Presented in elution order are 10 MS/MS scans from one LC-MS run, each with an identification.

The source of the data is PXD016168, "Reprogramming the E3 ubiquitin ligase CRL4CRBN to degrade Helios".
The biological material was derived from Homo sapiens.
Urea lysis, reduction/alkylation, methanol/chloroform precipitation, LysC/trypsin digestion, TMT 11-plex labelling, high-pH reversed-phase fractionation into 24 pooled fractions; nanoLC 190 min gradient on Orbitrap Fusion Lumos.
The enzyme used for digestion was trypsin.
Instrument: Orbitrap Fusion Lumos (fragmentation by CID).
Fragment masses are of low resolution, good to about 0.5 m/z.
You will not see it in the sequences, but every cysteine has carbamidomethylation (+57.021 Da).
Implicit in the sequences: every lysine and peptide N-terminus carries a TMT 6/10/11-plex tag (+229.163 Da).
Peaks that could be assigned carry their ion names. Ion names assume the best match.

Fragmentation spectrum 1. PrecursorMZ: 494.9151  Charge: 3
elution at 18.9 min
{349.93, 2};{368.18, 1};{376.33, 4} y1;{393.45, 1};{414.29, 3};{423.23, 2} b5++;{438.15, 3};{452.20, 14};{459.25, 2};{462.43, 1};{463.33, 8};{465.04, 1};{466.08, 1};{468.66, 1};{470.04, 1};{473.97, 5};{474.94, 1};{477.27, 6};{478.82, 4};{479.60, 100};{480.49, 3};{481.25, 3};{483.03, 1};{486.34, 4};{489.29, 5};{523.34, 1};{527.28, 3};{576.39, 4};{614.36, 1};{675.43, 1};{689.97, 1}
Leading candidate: EHDSFDM[+15.9949]K
Posterior probability: 0.90
Chemical formula: C58[13C]8H101N13[15N]2O21S
Precursor mass error: +0.6 ppm

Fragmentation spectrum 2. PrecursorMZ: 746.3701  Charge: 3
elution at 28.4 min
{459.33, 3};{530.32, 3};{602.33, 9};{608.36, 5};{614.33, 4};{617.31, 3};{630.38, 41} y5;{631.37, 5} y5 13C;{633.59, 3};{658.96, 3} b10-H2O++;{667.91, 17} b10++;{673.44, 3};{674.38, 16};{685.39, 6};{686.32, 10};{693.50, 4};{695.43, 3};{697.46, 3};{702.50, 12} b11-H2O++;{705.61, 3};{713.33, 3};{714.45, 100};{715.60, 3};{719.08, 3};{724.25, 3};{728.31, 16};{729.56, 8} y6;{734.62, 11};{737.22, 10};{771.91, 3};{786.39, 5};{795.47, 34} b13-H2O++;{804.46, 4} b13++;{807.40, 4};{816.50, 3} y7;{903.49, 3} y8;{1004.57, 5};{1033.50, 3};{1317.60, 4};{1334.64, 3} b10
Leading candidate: QALEEGM[+15.9949]TQTSSVPQETR
Posterior probability: 0.90
Chemical formula: C88[13C]4H154N25[15N]O36S
Precursor mass error: +1.8 ppm

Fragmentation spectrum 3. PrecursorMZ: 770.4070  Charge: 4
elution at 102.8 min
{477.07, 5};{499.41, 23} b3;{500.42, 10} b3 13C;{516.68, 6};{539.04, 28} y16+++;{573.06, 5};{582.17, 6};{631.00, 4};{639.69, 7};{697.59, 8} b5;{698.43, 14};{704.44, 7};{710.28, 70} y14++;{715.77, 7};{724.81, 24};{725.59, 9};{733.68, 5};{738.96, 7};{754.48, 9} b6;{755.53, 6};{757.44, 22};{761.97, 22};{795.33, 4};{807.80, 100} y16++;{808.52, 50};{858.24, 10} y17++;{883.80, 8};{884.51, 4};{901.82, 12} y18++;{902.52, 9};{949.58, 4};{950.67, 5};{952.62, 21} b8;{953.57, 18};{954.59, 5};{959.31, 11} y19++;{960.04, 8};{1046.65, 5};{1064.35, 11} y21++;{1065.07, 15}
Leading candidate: VAVPTGPTPLDSTPPGGAPHPLTGQEEAR
Posterior probability: 0.90
Chemical formula: C132[13C]4H217N36[15N]O44
Precursor mass error: +0.1 ppm

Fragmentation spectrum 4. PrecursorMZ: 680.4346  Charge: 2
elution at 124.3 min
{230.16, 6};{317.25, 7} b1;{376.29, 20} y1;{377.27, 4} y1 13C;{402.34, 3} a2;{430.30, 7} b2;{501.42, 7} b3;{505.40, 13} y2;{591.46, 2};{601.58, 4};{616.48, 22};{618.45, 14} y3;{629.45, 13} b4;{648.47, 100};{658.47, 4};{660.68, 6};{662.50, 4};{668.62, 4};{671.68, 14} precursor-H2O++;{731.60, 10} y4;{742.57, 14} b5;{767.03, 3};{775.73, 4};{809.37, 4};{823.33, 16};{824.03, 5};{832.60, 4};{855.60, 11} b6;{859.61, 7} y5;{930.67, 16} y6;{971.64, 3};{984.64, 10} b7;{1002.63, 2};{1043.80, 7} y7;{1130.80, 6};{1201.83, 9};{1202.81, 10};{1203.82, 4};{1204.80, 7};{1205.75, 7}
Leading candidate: SIAQLIEK
Posterior probability: 0.99
Chemical formula: C56[13C]8H112N12[15N]2O17
Precursor mass error: +0.6 ppm

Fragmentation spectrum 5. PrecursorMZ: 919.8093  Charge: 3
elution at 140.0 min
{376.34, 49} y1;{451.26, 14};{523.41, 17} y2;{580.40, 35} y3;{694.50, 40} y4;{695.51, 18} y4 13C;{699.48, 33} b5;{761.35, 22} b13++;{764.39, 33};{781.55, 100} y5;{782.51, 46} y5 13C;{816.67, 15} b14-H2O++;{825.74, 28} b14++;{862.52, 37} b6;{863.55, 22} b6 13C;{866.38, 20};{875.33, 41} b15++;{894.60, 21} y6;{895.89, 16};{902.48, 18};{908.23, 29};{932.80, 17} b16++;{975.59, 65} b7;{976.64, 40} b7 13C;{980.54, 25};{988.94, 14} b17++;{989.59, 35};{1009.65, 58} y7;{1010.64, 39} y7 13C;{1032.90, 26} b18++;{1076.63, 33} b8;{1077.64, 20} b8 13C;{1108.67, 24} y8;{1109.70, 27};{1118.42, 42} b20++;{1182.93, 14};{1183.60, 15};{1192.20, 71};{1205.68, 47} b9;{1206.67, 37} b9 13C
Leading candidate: NLNGAYLTEGSNGEVDISNGFK
Posterior probability: 0.99
Chemical formula: C114[13C]8H191N29[15N]2O41
Precursor mass error: +1.4 ppm

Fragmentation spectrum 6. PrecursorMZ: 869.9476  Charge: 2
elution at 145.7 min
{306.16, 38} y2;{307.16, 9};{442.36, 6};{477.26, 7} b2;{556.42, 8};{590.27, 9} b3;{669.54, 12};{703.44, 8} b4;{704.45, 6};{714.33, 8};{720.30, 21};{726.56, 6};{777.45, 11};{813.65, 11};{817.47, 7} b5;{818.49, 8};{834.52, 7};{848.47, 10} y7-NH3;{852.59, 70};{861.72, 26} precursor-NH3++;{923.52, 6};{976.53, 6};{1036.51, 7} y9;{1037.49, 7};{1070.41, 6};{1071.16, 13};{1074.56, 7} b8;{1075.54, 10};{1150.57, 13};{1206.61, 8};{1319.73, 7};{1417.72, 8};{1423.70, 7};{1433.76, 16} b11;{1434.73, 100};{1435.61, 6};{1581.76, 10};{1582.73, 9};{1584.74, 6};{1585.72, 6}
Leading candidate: SCILNGTVMLDMR
Posterior probability: 0.99
Chemical formula: C69[13C]4H128N19[15N]O22S3
Precursor mass error: +1.6 ppm

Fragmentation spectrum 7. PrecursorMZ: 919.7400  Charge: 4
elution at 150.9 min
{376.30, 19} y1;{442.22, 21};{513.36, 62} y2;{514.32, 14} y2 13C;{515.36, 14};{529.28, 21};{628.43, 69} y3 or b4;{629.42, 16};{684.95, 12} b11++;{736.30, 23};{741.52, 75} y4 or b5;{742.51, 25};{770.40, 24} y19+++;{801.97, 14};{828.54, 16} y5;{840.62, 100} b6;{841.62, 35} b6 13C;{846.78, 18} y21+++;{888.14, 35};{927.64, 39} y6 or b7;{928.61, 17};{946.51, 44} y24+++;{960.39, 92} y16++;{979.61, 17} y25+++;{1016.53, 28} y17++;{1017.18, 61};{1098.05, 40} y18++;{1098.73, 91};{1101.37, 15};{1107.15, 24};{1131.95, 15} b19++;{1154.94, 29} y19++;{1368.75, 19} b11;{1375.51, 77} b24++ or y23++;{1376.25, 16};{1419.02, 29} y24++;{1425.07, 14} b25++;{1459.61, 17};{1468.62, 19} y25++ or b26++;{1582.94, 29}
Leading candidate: EVGILVSPDNDIYIAGGYRPSSSEVSIDHK
Posterior probability: 0.99
Chemical formula: C157[13C]8H261N39[15N]2O53
Precursor mass error: +3.0 ppm

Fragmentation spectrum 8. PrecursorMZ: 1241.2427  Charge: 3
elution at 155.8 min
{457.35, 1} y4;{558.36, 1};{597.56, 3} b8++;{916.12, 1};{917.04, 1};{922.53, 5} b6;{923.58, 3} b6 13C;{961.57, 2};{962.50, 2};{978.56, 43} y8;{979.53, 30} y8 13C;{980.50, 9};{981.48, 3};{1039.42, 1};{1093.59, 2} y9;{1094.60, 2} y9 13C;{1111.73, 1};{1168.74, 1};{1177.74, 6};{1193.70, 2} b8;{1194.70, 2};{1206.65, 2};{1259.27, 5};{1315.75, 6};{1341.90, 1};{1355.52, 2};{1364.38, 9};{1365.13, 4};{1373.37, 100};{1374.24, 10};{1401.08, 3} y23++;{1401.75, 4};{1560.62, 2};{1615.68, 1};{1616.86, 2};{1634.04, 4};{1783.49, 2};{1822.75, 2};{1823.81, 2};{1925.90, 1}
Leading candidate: SETFLDRDYCVSQGTSYNYLDPNYFPANR
Posterior probability: 0.90
Chemical formula: C162[13C]4H238N41[15N]O54S
Precursor mass error: +1.9 ppm

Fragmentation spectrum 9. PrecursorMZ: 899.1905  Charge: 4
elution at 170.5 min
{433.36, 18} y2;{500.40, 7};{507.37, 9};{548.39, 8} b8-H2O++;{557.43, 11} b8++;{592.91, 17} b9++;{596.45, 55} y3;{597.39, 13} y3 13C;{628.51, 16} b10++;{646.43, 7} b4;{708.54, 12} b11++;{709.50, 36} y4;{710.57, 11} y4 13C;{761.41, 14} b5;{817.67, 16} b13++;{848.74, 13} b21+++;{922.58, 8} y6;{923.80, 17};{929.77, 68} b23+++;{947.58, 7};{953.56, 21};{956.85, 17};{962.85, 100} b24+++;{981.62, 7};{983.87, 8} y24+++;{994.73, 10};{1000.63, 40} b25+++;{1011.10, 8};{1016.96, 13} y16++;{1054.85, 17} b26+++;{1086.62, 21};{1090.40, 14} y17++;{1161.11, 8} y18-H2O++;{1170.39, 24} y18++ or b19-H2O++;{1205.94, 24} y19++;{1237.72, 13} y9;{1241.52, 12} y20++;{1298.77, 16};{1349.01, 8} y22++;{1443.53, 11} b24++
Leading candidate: ASEEDHTNAACFACILLSHGEENVIYGK
Posterior probability: 0.99
Chemical formula: C149[13C]8H243N39[15N]2O51S2
Precursor mass error: -0.1 ppm

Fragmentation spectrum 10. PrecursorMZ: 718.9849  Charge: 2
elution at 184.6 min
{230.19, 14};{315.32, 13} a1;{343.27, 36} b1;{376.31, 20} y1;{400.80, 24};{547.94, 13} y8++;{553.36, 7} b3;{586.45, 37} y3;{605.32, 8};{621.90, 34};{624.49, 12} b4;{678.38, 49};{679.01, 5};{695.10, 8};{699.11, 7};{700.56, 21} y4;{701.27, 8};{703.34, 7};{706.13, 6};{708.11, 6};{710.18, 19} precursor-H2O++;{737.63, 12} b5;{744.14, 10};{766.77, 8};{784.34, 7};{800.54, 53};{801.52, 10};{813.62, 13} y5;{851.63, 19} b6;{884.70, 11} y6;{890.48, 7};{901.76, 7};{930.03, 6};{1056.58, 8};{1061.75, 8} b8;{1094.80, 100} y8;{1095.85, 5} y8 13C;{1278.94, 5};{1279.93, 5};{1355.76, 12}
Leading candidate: LPLALNPLK
Posterior probability: 0.99
Chemical formula: C63[13C]8H123N13[15N]2O15
Precursor mass error: +1.4 ppm